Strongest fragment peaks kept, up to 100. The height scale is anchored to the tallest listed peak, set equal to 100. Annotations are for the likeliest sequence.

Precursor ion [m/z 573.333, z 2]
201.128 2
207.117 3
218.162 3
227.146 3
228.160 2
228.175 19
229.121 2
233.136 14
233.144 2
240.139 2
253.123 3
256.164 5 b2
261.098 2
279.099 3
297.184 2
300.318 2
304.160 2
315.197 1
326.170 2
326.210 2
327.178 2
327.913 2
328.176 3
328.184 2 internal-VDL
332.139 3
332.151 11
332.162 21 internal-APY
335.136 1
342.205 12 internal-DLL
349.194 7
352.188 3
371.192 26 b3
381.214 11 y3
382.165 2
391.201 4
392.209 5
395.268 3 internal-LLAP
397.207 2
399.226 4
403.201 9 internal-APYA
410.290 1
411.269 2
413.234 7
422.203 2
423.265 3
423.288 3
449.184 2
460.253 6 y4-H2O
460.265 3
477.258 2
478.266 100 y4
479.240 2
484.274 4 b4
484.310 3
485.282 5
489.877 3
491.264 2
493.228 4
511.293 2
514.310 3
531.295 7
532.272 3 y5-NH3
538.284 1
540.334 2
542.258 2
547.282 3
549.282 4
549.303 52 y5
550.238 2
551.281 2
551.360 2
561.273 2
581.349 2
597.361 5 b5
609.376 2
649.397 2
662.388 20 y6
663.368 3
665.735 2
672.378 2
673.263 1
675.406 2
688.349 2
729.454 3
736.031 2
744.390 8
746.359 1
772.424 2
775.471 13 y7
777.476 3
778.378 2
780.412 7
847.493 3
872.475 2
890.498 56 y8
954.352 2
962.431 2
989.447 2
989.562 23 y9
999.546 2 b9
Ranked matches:
* [Carbamidomethyl]-VVDLLAPYAK: favoured
* [Carbamidomethyl]-VVDLIAPYAK: outside chance
The I/L forms fit the peaks equally well.

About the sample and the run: Digestion enzyme: trypsin. Instrument: timsTOF Pro.